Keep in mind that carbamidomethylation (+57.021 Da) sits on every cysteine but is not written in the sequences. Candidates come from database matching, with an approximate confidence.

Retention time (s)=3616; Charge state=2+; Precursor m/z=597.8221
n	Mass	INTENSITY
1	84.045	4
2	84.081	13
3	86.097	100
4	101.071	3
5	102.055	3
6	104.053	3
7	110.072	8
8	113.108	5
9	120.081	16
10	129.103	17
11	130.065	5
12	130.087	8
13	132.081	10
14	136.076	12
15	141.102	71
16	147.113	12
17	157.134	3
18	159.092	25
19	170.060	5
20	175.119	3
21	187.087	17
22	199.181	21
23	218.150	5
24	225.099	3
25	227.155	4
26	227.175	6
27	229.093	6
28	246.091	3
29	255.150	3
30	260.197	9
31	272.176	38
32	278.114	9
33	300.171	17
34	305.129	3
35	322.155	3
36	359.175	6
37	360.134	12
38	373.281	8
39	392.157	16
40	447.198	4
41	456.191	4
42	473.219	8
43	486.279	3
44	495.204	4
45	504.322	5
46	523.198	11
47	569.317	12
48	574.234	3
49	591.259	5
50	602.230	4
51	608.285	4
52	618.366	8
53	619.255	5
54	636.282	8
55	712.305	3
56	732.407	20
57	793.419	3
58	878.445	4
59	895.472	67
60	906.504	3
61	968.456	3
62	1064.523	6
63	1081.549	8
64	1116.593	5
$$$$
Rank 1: LWYNNMLLK (confidence 0.99)
PTMs: none; Formula: C57H87N13O13S; Monoisotopic mass: 1193.6267 Da; Precursor mass error: +2.5 ppm; Intensity explained: 66%; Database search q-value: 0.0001; Protein match: Aminotransferase class I/II-fold pyridoxal phosphate-dependent enzyme (FUT82_11420, A0A0B7GXY0); Measured neutral mass: 1193.630 Da; Order taken from the database: none
Labelled peaks: 84.081 imm(K-NH3), 86.097 imm(L/I), 104.053 imm(M), 129.103 y_1-H2O, 130.087 y_1-NH3, 136.076 imm(Y), 147.113 y_1, 159.092 imm(W), 199.181 internal LL-CO, 227.175 internal LL, 229.093 internal NN, 246.091 internal NM, 260.197 y_2, 272.176 a_2, 278.114 internal YN, 300.171 b_2, 359.175 internal NML, 360.134 internal NNM, 373.281 y_3, 392.157 internal YNN, 473.219 internal NNML, 504.322 y_4, 523.198 internal YNNM, 618.366 y_5, 732.407 y_6, 878.445 y_7-NH3, 895.472 y_7, 1064.523 y_8-NH3, 1081.549 y_8

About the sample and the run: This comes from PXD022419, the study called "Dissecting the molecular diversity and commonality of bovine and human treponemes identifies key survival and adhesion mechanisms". Comparative genomics of bovine digital dermatitis treponemes, human treponemes and a bovine gastrointestinal treponeme, supported by shotgun proteomics of the sequenced strains grown in routine culture. Proteomes were used to confirm expression of genes unique to bovine strains, such as the phosphate utilisation cluster and the mannuronic acid sugar pathway. Sample details: organism: Treponema phagedenis; material: cell pellet. The peptides result from digestion with trypsin. Instrument = Q Exactive.